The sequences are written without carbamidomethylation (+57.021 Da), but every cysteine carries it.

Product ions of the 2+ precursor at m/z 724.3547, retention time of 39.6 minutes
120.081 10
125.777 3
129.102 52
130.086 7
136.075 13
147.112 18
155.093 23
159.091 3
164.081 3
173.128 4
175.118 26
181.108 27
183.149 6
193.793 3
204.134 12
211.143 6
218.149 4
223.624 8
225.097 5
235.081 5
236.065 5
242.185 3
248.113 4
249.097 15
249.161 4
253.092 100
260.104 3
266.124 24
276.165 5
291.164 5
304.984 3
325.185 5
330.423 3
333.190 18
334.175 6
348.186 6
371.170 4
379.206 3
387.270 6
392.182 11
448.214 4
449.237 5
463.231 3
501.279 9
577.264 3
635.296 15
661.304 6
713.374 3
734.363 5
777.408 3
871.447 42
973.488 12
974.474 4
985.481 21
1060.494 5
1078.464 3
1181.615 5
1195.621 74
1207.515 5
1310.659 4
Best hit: HDPLNPLCPGATR (secure)
Modified residues: only the fixed ones; Molecular formula: C61H98N20O19S; Share of listed intensity explained: 46%; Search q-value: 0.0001; Protein match: Galactose-1-phosphate uridylyltransferase (Galt, Q03249); Organism: Mus musculus; Measured neutral mass: 1446.695 Da; Stretches of unproven order: P3-L4, P6-L7, P9-A11
Peak assignments:
175.118	y1
183.149	internal-PL-CO
211.143	internal-PL
225.097	a2
235.081	b2-H2O
253.092	b2
276.165	y2
325.185	internal-PLN
463.231	b4
501.279	y5
577.264	b5
661.304	y6
871.447	y8
985.481	y9
1195.621	y11
1310.659	y12
Further peaks fit a co-eluting peptide: HQSFVLVGETGSGK, 2+, precursor 723.37. Ions: y1 147.112, y2 204.134, b2 266.124, y3 291.164, y4 348.186, y5 449.237, y7 635.296, y8 734.363

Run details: Organism: Mus musculus. Experimental condition: material: male germ cells; fraction: fraction 3. enzyme=trypsin. Spectra were recorded on Q Exactive HF using HCD fragmentation.